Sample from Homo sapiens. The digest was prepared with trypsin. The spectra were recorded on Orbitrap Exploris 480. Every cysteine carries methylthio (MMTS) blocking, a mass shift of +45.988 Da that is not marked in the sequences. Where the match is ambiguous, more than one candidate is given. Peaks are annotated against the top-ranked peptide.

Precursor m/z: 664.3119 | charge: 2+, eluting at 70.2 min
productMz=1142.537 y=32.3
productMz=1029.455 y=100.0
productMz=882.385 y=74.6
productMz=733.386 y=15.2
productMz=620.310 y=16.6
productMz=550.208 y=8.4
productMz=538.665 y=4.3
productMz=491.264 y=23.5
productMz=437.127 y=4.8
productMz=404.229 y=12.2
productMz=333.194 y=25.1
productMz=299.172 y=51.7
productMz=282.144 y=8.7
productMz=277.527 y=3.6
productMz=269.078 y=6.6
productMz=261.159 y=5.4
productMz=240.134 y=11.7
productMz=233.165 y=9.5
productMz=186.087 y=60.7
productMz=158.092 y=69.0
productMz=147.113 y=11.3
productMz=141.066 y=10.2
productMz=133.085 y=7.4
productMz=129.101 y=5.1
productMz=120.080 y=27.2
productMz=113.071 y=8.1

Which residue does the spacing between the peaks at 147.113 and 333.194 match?
The gap amounts to 186.081; the matching residue is tryptophan (W) at residue mass 186.079.

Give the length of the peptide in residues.
The peptide has 11 residues.

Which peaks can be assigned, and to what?
147.113 [y1], 333.194 [y2], 404.229 [y3], 491.264 [y4], 620.310 [y5], 733.386 [y6], 882.385 [y7], 1029.455 [y8], 1142.537 [y9], 186.087 [b2], 299.172 [b3], 129.101 [y1-H2O], 282.144 [b3-NH3], 158.092 [a2], 233.165 [internal LF-CO], 261.159 [internal LF], 120.080 [imm. F]

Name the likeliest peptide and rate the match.
NALFCLESAWK
Estimated confidence: firm

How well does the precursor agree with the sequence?
Using the theoretical m/z of 664.3123, one obtains an error of -0.6 ppm.

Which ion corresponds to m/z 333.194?
That peak, m/z 333.194, is y2: the last 2 residues (WK), charge 1+.

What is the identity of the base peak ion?
m/z 1029.455 is labelled y8, which refers to the last 8 residues (FCLESAWK), charge 1+.

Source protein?
Alpha-2-macroglobulin (A2M, P01023), residues 1123 to 1133.